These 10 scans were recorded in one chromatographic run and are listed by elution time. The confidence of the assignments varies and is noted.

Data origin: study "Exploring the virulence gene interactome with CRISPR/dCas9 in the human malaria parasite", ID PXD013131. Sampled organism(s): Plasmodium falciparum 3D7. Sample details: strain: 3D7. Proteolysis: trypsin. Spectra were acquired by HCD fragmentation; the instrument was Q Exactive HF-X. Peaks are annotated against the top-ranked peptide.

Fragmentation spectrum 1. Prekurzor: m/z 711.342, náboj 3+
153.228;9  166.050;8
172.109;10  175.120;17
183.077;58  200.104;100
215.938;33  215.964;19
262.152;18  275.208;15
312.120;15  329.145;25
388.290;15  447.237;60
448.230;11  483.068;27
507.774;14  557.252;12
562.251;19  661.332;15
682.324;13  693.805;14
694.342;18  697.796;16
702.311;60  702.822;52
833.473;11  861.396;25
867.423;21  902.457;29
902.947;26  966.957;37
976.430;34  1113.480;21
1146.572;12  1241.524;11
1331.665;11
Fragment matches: 275.208: y(2), 388.290: y(3), 1146.572: y(10), 1331.665: y(12), 902.457: y(17)++, 966.957: y(18)++, 200.104: b(2), 329.145: b(3), 183.077: b(2)-NH3, 312.120: b(3)-NH3, 172.109: a(2)
Shortlist:
- AQEASQGEGKDEAENAELKK (confidence 90%)
Cleavages seen: 6 of 19 | Order taken from the database: A1-Q2, A4-E8, G9-K10, D11-E17

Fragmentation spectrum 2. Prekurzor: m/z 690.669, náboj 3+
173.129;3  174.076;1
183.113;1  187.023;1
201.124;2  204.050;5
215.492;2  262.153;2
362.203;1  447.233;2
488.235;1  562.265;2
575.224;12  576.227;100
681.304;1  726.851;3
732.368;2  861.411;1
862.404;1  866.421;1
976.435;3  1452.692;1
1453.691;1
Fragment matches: 362.203: y(3), 1452.692: y(13), 726.851: y(13)++, 201.124: b(2), 183.113: b(2)-H2O, 173.129: a(2), 1453.691: y(13) 13C
Shortlist:
- VTSGTTAPSSSMHDHVITNK (confidence 60%)

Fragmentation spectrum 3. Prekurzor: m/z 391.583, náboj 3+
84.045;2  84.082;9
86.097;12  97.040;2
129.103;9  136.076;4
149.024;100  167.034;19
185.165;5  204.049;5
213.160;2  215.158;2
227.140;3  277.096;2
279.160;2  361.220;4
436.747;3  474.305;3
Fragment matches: 361.220: y(3), 474.305: y(4), 129.103: b(2)++, 84.045: imm E-H2O, 84.082: imm K-NH3, 86.097: imm L/I
Shortlist:
- KKELTVIVSR (confidence 90%)
Cleavages seen: 3 of 9 | Order taken from the database: E3-V6, V8-R10

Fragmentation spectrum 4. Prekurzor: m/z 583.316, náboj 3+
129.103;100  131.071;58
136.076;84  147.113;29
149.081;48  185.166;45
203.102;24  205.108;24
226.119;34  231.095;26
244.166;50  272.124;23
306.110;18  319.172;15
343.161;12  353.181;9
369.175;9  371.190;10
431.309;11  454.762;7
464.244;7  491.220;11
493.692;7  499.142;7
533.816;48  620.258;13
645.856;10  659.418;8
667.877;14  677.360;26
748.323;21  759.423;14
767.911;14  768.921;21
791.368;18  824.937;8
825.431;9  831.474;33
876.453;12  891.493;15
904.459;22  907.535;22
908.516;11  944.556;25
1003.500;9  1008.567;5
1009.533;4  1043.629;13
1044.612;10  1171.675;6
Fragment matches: 431.309: y(3), 659.418: y(5), 831.474: y(7), 944.556: y(8), 1043.629: y(9), 1171.675: y(10), 667.877: y(11)++, 767.911: y(13)++, 824.937: y(14)++, 343.161: b(3), 136.076: imm Y, 825.431: y(14)++ 13C
Shortlist:
- VNEAYQVLGDIDKKR (confidence 99%)
Cleavages seen: 10 of 14 | Order taken from the database: G9-D10, I11-D12, K13-R15

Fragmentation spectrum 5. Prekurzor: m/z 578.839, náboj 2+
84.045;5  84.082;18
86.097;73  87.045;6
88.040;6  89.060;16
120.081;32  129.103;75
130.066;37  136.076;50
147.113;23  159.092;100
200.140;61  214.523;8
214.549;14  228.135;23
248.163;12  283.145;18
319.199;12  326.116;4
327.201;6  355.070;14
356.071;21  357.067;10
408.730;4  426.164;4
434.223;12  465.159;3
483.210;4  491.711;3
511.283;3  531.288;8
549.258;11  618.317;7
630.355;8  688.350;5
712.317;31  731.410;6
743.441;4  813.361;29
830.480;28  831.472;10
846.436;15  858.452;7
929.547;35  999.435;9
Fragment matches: 531.288: y(4), 630.355: y(5), 743.441: y(6), 830.480: y(7), 929.547: y(8), 228.135: b(2), 327.201: b(3), 200.140: a(2), 84.045: imm E-H2O, 86.097: imm L/I
Shortlist:
- NIVSIVNIER (confidence 98%)
Cleavages seen: 5 of 9 | Order taken from the database: N1-I2, N7-R10

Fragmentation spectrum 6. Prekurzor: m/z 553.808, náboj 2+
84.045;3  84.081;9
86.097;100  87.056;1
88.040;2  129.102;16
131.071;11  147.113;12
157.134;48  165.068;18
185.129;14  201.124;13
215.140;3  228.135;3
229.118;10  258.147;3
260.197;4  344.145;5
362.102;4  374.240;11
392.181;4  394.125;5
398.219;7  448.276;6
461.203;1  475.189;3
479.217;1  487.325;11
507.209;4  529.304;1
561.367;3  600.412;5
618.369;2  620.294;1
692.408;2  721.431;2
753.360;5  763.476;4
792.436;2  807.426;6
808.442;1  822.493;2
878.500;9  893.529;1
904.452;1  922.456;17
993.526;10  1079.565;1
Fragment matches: 147.113: y(1), 260.197: y(2), 374.240: y(3), 487.325: y(4), 600.412: y(5), 763.476: y(6), 878.500: y(7), 993.526: y(8), 229.118: b(2), 344.145: b(3), 507.209: b(4), 620.294: b(5), 129.102: y(1)-H2O, 201.124: a(2), 479.217: a(4), 228.135: int IN, 392.181: int DYL, 394.125: int DDY, 84.081: imm K-NH3, 86.097: imm L/I, 87.056: imm N, 88.040: imm D
Shortlist:
- IDDYLINLK (confidence 99%)
Cleavages seen: 8 of 8 | Order taken from the database: none

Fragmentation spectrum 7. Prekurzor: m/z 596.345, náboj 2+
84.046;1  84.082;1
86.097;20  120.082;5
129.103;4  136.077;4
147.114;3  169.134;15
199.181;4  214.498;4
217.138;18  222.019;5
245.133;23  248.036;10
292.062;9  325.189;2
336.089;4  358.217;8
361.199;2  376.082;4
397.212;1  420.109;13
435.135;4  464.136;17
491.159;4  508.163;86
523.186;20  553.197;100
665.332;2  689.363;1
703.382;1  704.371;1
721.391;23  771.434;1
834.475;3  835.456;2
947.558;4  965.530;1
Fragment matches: 147.114: y(1), 397.212: y(3), 721.391: y(6), 361.199: y(6)++, 834.475: y(7), 947.558: y(8), 245.133: b(2), 358.217: b(3), 129.103: y(1)-H2O, 703.382: y(6)-H2O, 704.371: y(6)-NH3, 217.138: a(2), 325.189: int PLN, 84.082: imm K-NH3, 86.097: imm L/I, 136.077: imm Y
Shortlist:
- LMLIPLNSYK (confidence 99%)
Cleavages seen: 5 of 9 | Order taken from the database: L1-M2, P5-N7, S8-Y9

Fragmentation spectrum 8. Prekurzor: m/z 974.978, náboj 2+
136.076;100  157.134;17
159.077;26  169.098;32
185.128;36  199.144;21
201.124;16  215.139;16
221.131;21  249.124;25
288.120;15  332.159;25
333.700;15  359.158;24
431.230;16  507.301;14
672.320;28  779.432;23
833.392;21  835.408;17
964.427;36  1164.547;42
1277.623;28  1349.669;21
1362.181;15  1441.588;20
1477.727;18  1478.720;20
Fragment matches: 833.392: y(8), 964.427: y(9), 1164.547: y(11), 1277.623: y(12), 1477.727: y(14), 159.077: b(2), 288.120: b(3), 359.158: b(4), 672.320: b(7), 1478.720: y(14) 13C
Shortlist:
- ASEAIEALTVMNGMEVAGR (confidence 90%)
Cleavages seen: 8 of 18 | Order taken from the database: A1-S2, E6-A7, T9-V10, N12-R19

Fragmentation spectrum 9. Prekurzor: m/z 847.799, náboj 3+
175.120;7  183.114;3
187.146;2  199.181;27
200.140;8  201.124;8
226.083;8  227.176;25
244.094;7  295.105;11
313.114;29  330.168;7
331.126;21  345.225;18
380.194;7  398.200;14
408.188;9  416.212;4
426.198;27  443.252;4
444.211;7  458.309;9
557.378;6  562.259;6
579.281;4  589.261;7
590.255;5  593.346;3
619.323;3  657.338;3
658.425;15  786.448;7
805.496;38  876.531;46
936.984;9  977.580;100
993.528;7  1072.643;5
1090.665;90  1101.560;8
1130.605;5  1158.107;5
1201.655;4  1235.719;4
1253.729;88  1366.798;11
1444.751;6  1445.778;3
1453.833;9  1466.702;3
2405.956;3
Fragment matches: 175.120: y(1), 786.448: y(7), 1130.605: y(10), 1201.655: y(11), 1444.751: y(13), 936.984: y(17)++, 993.528: y(18)++, 1101.560: y(20)++, 1158.107: y(21)++, 227.176: b(2), 657.338: y(12)-NH3++, 199.181: a(2)
Shortlist:
- ILLSEISDILNEASEKGQLLEAR (confidence 90%)
Cleavages seen: 9 of 22 | Order taken from the database: S4-E5, S7-L10, N11-E12, S14-K16, G17-A22

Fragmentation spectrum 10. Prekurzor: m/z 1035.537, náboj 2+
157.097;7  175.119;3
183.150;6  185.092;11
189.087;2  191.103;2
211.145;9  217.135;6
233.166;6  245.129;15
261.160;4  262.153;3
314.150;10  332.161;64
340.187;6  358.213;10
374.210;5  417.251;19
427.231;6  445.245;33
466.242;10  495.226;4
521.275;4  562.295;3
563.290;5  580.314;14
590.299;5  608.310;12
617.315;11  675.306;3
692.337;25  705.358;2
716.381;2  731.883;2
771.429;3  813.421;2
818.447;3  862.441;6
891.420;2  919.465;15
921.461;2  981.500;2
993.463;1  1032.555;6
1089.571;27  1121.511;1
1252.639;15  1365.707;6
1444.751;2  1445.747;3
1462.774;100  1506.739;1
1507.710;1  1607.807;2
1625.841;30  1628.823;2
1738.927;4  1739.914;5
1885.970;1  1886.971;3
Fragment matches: 175.119: y(1), 262.153: y(2), 466.242: y(4), 692.337: y(6), 862.441: y(8), 919.465: y(9), 1032.555: y(10), 1089.571: y(11), 1252.639: y(12), 1365.707: y(13), 1462.774: y(14), 731.883: y(14)++, 1625.841: y(15), 813.421: y(15)++, 1738.927: y(16), 1885.970: y(17), 185.092: b(2), 332.161: b(3), 445.245: b(4), 608.310: b(5), 705.358: b(6), 818.447: b(7), 981.500: b(8), 245.129: y(2)-NH3, 675.306: y(6)-NH3, 1444.751: y(14)-H2O, 1445.747: y(14)-NH3, 1607.807: y(15)-H2O, 314.150: b(3)-H2O, 427.231: b(4)-H2O, 590.299: b(5)-H2O, 157.097: a(2), 417.251: a(4), 580.314: a(5), 183.150: int PL-CO, 211.145: int PL, 233.166: int FI-CO, 261.160: int FI, 340.187: int IPE, 358.213: int PFI, 374.210: int IYP, 521.275: int PFIY, 1886.971: y(17) 13C
Shortlist:
- SPFIYPLYGLGGIPEGFSR (confidence 99%)
Cleavages seen: 14 of 18 | Order taken from the database: S1-P2, G12-I13, P14-E15, G16-F17